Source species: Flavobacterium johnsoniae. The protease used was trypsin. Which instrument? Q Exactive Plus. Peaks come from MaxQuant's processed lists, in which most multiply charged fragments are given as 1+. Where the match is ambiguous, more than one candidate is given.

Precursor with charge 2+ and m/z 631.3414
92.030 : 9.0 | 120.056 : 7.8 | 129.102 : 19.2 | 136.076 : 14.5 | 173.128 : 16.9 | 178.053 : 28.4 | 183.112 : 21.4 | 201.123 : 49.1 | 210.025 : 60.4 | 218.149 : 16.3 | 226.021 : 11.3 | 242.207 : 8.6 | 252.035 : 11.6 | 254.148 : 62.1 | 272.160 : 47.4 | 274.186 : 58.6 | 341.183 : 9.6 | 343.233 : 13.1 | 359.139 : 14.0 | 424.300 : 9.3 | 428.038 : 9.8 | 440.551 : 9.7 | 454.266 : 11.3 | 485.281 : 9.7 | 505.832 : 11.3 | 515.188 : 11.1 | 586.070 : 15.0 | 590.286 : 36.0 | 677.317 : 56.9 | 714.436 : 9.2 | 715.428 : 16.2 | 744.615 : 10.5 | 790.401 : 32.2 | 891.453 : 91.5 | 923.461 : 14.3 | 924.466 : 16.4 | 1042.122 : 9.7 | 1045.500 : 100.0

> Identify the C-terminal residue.
Arginine [R].

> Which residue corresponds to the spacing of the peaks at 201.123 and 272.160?
The spacing of 71.037 matches alanine (A), whose residue mass is 71.037.

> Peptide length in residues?
Length: 13 residues.

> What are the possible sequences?
ISAVTLSGSGDVR
ID confidence: very strong, 99%

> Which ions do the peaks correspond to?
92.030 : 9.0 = ? | 120.056 : 7.8 = ? | 129.102 : 19.2 = ? | 136.076 : 14.5 = ? | 173.128 : 16.9 = a2 | 178.053 : 28.4 = ? | 183.112 : 21.4 = b2-H2O | 201.123 : 49.1 = b2 | 210.025 : 60.4 = ? | 218.149 : 16.3 = ? | 226.021 : 11.3 = ? | 242.207 : 8.6 = ? | 252.035 : 11.6 = ? | 254.148 : 62.1 = b3-H2O | 272.160 : 47.4 = b3 | 274.186 : 58.6 = y2 | 341.183 : 9.6 = ? | 343.233 : 13.1 = ? | 359.139 : 14.0 = ? | 424.300 : 9.3 = ? | 428.038 : 9.8 = ? | 440.551 : 9.7 = ? | 454.266 : 11.3 = b5-H2O | 485.281 : 9.7 = ? | 505.832 : 11.3 = ? | 515.188 : 11.1 = ? | 586.070 : 15.0 = ? | 590.286 : 36.0 = y6 | 677.317 : 56.9 = y7 | 714.436 : 9.2 = ? | 715.428 : 16.2 = ? | 744.615 : 10.5 = ? | 790.401 : 32.2 = y8 | 891.453 : 91.5 = y9 | 923.461 : 14.3 = ? | 924.466 : 16.4 = ? | 1042.122 : 9.7 = ? | 1045.500 : 100.0 = ?

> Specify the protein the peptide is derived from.
Putative auto-transporter adhesin, head GIN domain (SAMN05444388_115106, A0A1M5V383), residues 110 to 122.

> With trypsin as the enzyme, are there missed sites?
No missed sites.

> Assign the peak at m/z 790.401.
m/z 790.401 is identified as y8, representing the last 8 residues (LSGSGDVR), charge 1+.